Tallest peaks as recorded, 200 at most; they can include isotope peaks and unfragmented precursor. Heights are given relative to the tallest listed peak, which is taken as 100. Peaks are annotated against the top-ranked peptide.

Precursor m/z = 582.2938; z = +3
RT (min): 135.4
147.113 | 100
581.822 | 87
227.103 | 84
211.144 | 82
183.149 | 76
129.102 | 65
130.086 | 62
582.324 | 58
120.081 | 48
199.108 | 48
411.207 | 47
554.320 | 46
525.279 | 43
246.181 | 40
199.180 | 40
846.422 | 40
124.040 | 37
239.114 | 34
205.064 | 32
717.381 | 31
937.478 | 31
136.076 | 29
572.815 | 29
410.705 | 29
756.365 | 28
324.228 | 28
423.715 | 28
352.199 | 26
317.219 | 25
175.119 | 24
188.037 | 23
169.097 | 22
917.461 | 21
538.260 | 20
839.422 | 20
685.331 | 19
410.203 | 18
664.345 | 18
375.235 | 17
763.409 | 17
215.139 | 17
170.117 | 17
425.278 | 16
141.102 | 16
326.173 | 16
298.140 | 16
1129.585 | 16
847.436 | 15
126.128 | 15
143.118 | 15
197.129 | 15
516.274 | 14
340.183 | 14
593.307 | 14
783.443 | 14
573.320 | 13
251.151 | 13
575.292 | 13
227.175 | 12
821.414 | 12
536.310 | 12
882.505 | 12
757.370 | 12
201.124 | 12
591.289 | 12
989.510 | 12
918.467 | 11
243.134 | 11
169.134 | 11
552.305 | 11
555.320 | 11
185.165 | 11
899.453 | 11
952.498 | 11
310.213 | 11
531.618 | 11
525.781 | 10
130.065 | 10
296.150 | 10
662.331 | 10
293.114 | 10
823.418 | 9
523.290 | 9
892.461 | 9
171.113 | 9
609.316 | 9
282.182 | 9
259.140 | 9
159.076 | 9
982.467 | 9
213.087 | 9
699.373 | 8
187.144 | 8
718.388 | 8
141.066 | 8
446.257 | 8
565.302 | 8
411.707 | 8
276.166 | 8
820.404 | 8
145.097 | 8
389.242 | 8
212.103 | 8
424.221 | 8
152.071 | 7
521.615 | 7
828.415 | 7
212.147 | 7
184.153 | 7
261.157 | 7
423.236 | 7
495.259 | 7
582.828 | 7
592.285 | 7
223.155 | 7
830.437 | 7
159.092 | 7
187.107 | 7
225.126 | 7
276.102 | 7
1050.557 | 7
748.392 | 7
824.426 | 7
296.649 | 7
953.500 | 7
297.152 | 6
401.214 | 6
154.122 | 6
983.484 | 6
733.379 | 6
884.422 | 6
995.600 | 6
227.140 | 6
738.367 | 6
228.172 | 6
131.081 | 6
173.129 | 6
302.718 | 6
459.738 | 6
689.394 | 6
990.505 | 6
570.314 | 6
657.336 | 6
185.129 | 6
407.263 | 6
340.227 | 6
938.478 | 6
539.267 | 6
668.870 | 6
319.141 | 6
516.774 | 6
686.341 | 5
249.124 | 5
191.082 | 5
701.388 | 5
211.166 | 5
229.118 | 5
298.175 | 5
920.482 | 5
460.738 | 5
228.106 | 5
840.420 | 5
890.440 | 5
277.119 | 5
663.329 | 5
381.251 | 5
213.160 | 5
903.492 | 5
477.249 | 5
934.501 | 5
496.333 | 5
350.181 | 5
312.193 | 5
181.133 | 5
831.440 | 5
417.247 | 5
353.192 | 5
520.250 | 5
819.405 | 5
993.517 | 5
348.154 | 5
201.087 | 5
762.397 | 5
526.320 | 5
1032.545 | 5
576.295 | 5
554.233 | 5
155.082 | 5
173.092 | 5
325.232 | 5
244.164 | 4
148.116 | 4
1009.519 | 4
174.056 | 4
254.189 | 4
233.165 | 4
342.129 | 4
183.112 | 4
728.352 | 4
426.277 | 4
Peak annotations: imm F = 120.081, b2 = 239.114, b7 = 756.365, b3 = 352.199, y1 = 175.119, b5 = 538.260, b6 = 685.331, y5 = 664.345, y3 = 375.235, y6 = 763.409, y4 = 593.307, y4-18 = 575.292, b7 13C = 757.370, y8 = 989.510, y7 = 892.461, y2-17 = 259.140, b9 = 982.467, y2 = 276.166, b4 = 423.236, y8^2 = 495.259, imm W = 159.092, b7-18 = 738.367, y8 13C = 990.505, a6 = 657.336, b5 13C = 539.267, b6 13C = 686.341, b5-18 = 520.250, y4-18 13C = 576.295
Top candidate: THIADFAPEVAW(diox)VTR (0.90)
Modifications: dioxidation on W12 | Monoisotopic mass: 1743.8580 Da | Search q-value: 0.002 | Organism: Caenorhabditis elegans | Neutral mass: 1743.860 Da

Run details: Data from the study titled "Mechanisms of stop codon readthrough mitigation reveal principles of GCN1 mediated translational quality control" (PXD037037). The study's record names Caenorhabditis elegans and Homo sapiens. Digestion: trypsin. Instrument: Q Exactive HF (fragmentation by HCD).